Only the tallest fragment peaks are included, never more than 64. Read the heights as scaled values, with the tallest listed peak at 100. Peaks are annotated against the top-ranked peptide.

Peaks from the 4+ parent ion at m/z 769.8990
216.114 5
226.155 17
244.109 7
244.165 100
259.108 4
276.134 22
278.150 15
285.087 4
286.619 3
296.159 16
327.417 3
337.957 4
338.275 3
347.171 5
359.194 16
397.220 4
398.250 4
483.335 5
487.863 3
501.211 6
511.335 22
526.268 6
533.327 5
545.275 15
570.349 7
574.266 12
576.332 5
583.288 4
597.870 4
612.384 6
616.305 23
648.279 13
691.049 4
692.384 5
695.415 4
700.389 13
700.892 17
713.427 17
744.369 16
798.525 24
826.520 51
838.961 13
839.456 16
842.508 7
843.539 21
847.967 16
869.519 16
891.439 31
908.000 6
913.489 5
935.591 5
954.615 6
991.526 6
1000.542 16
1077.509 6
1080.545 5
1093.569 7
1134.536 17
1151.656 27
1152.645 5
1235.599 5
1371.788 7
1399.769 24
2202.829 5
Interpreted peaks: 216.114 [internal GW-CO] | 226.155 [y2-H2O+] | 244.109 [internal GW] | 244.165 [y2+] | 276.134 [internal FQ] | 278.150 [internal PPT-H2O] | 296.159 [internal PPT] | 347.171 [internal FQA] | 359.194 [y3+] | 398.250 [b4+] | 501.211 [internal QAWD] | 511.335 [b5+] | 533.327 [b10-NH3++] | 545.275 [y4+] | 570.349 [b11++] | 612.384 [b6+] | 616.305 [y5+] | 695.415 [b7-H2O+] | 700.389 [b13++] | 700.892 [b13++ iso1] | 713.427 [b7+] | 744.369 [y6+] | 798.525 [a8+] | 826.520 [b8+] | 838.961 [b16-H2O++] | 839.456 [b16-NH3++] | 847.967 [b16++] | 891.439 [y7+] | 954.615 [b9+] | 991.526 [b19-H2O++] | 1000.542 [b19++] | 1077.509 [y8+] | 1093.569 [b20++] | 1134.536 [y9+] | 1235.599 [y10+] | 1399.769 [b13+]
Putative peptide: RGIAITTIKQGMEPPTFTGWFQAWDPK
Confidence in the match: 99%
Alternatives: nothing close
Modifications: none
Formula: C143H214N36O38S
Calculated monoisotopic mass: 3075.5640 Da
Bond coverage: 18 of 26
Precursor neutral mass: 3075.567 Da
Residues whose order the peaks leave open: R1-A4, Q10-G11, M12-E13, P14-T16, P26-K27

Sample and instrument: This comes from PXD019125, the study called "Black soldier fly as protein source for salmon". In terms of species, the sample is from Salmo salar. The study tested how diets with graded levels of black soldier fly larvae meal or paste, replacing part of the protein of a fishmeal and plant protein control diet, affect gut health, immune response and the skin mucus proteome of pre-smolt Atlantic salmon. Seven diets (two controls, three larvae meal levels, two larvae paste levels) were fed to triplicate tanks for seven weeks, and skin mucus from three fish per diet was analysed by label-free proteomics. Proteolysis was carried out with trypsin. Spectra were recorded on Q Exactive using HCD fragmentation.